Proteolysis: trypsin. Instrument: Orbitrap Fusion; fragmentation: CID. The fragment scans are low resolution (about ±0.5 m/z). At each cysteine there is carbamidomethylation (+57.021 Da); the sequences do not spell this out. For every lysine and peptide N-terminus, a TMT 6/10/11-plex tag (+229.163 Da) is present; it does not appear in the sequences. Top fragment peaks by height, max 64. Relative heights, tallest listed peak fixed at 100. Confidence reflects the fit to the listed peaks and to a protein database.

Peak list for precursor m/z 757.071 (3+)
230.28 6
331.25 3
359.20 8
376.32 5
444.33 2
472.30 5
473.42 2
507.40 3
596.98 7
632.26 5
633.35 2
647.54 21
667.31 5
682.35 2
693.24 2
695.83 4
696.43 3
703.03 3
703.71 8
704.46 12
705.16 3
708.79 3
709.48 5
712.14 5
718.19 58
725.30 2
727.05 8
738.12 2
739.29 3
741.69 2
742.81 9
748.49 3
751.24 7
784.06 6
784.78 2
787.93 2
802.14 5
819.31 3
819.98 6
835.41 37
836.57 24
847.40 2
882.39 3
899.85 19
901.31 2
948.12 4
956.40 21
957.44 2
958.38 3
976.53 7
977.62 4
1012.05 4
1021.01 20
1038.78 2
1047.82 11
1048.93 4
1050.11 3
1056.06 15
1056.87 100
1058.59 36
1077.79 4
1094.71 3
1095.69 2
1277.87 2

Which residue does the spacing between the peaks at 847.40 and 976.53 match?
A residue mass of 129.04, that of glutamate (E), matches the observed gap of 129.13.

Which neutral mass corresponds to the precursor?
The calculation (m/z − 1.00728) × 3 returns 2268.191 Da.

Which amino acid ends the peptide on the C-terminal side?
K, that is, lysine.

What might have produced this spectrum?
EICAGSETKPACMK [very strong, 99%]

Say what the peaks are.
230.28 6 ?
331.25 3 a1
359.20 8 b1
376.32 5 y1
444.33 2 a2
472.30 5 b2
473.42 2 b2 M+1
507.40 3 y2
596.98 7 y6²⁺
632.26 5 b3
633.35 2 b3 M+1
647.54 21 y7²⁺
667.31 5 y3
682.35 2 ?
693.24 2 ?
695.83 4 ?
696.43 3 ?
703.03 3 ?
703.71 8 ?
704.46 12 ?
705.16 3 ?
708.79 3 ?
709.48 5 ?
712.14 5 y8²⁺
718.19 58 b9²⁺
725.30 2 ?
727.05 8 ?
738.12 2 ?
739.29 3 ?
741.69 2 ?
742.81 9 ?
748.49 3 ?
751.24 7 ?
784.06 6 y10²⁺
784.78 2 ?
787.93 2 ?
802.14 5 b11²⁺
819.31 3 ?
819.98 6 ?
835.41 37 y5
836.57 24 y5 M+1
847.40 2 b6
882.39 3 ?
899.85 19 y12²⁺
901.31 2 ?
948.12 4 ?
956.40 21 y13²⁺
957.44 2 ?
958.38 3 ?
976.53 7 b7
977.62 4 b7 M+1
1012.05 4 ?
1021.01 20 ?
1038.78 2 ?
1047.82 11 ?
1048.93 4 ?
1050.11 3 ?
1056.06 15 ?
1056.87 100 ?
1058.59 36 ?
1077.79 4 ?
1094.71 3 ?
1095.69 2 ?
1277.87 2 ?

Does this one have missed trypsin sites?
Zero.

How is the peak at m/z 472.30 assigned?
The peak at m/z 472.30 is the ion b2, which here means the first 2 residues (EI), charge 1+.

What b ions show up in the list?
b1, b2, b3, b6, b7, b9 and b11.

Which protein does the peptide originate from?
S1/P1 Nuclease (PAPYR_6817, A0ABQ8UEG6), residues 196 to 209.